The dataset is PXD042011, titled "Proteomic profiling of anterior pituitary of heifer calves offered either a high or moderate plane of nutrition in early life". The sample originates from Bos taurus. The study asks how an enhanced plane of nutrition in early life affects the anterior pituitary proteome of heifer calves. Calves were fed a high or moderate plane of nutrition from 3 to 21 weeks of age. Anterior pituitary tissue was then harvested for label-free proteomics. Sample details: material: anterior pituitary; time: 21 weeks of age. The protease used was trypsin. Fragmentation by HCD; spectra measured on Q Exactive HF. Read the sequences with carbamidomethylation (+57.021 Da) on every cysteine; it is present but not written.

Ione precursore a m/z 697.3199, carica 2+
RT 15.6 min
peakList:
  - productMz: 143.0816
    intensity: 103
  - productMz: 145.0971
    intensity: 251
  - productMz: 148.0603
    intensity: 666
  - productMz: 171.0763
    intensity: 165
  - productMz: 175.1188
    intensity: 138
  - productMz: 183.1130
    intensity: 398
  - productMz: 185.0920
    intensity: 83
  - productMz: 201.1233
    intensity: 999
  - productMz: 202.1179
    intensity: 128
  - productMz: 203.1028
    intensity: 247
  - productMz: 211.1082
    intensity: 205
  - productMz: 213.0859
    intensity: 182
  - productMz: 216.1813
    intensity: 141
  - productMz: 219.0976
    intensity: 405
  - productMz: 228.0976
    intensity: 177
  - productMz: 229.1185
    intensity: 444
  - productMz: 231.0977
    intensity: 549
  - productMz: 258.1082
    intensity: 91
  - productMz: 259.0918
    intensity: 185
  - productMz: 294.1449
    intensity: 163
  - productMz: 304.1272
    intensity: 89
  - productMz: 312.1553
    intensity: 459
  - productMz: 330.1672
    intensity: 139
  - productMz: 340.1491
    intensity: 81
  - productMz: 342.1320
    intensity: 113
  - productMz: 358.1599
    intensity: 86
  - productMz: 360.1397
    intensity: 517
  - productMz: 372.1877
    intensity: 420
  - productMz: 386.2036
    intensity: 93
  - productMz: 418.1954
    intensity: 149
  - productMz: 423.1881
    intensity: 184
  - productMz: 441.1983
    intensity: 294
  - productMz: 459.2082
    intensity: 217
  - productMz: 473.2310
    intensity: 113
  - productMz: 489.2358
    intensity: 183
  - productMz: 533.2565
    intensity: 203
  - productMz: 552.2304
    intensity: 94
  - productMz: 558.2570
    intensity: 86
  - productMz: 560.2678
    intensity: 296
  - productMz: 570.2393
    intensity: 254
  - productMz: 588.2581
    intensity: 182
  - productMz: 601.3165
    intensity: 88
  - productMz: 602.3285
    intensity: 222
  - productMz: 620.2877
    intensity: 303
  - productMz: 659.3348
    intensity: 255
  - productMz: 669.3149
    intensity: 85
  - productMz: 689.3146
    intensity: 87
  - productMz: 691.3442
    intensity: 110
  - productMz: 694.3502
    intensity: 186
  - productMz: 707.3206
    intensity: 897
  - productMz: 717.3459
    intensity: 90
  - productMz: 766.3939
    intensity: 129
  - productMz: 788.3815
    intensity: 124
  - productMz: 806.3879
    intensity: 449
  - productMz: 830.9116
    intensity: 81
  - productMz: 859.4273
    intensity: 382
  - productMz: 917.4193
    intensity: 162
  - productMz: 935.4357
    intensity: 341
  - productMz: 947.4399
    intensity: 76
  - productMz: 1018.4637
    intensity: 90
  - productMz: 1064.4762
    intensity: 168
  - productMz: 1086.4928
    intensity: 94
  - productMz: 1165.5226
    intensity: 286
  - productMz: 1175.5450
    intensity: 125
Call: EVTEEVSSKDAAE 0.99
PTMs: none
Theoretical neutral mass: 1392.6256 Da
Precursor mass error: -0.3 ppm
Share of listed intensity explained: 66%
Bonds covered: 9 of 12
Precursor neutral mass: 1392.625 Da
Termini: one end was not made by the enzyme
Assignments: 143.0816 [int. AA], 148.0603 [y1], 201.1233 [a2], 203.1028 [int. TE-28], 211.1082 [b2-18], 213.0859 [int. TE-18], 219.0976 [y2], 229.1185 [b2], 231.0977 [int. TE], 258.1082 [int. DAA], 259.0918 [int. EE], 312.1553 [b3-18], 330.1672 [b3], 340.1491 [int. EEV-18], 342.1320 [int. TEE-18], 358.1599 [int. EEV], 360.1397 [int. TEE], 386.2036 [int. KDAA], 418.1954 [int. SSKD], 441.1983 [b4-18], 459.2082 [b4], 533.2565 [y5], 570.2393 [b5-18], 620.2877 [y6], 669.3149 [b6-18], 689.3146 [y7-18], 707.3206 [y7], 788.3815 [y8-18], 806.3879 [y8], 917.4193 [y9-18], 935.4357 [y9], 1064.4762 [y10], 1086.4928 [b10-18], 1165.5226 [y11], 1175.5450 [b11]